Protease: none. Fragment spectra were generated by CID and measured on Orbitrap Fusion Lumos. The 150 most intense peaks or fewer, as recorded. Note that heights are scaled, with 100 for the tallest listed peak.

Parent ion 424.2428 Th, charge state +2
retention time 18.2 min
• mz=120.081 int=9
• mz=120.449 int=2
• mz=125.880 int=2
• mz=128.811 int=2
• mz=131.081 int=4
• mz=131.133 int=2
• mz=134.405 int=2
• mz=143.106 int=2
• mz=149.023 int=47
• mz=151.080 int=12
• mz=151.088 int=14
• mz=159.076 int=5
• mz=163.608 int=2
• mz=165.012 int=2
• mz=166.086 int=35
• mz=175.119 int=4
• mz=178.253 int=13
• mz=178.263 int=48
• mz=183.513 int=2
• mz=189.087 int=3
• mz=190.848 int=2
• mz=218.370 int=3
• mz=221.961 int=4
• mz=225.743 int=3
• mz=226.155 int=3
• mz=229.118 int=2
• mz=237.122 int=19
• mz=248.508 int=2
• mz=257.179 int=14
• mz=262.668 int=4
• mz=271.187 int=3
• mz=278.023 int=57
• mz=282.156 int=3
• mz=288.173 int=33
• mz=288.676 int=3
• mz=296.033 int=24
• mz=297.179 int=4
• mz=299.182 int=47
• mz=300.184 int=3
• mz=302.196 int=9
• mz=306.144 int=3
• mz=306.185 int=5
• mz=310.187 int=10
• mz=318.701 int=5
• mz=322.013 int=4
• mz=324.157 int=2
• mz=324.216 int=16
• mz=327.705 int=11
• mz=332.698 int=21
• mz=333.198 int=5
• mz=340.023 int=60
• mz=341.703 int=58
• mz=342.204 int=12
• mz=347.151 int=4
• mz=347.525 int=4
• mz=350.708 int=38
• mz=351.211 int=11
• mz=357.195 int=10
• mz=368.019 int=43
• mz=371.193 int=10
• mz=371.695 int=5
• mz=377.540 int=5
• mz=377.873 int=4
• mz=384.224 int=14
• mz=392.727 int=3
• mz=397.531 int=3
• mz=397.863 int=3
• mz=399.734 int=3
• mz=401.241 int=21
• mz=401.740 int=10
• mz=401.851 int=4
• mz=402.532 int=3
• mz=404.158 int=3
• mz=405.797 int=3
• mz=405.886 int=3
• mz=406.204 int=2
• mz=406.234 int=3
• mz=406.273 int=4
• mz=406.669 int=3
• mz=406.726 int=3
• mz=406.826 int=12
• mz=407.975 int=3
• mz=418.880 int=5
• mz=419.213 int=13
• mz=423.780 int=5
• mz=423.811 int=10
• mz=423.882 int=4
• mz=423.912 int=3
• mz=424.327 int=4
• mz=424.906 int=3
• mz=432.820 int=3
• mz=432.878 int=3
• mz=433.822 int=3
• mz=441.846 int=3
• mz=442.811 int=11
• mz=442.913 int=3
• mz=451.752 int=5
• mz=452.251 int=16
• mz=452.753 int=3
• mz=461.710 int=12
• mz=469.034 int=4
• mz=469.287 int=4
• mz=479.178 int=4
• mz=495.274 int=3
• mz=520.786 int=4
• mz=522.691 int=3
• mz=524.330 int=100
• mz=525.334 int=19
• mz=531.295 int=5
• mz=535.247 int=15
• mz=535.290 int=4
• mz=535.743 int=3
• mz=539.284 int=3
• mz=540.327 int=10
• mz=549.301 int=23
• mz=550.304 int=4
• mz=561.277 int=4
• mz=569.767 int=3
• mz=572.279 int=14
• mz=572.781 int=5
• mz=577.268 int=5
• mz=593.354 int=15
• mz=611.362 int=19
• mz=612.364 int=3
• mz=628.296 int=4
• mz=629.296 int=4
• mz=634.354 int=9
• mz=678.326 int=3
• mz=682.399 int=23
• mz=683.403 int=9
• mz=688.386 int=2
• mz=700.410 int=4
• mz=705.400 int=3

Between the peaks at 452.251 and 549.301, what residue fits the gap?
Gap: 97.050 | Match: proline (P) | Residue mass: 97.053

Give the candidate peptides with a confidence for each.
AARPKSAF [99%]

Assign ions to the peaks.
166.086 = y1 | 237.122 = y2 | 324.157 = y3 | 452.251 = y4 | 549.301 = y5 | 705.400 = y6 | 299.182 = b3 | 524.330 = b5 | 262.668 = b5²⁺ | 611.362 = b6 | 306.185 = b6²⁺ | 682.399 = b7 | 341.703 = b7²⁺ | 306.144 = y3-H2O | 531.295 = y5-H2O | 282.156 = b3-NH3 | 593.354 = b6-H2O | 297.179 = b6-H2O²⁺ | 332.698 = b7-H2O²⁺ | 271.187 = a3 | 384.224 = PKSA internal | 469.287 = RPKS internal | 120.081 = imm(F) | 300.184 = b3 13C | 333.198 = b7-H2O²⁺ 13C | 342.204 = b7²⁺ 13C | 525.334 = b5 13C | 550.304 = y5 13C | 612.364 = b6 13C | 683.403 = b7 13C

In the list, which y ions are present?
y1, y2, y3, y4, y5 and y6.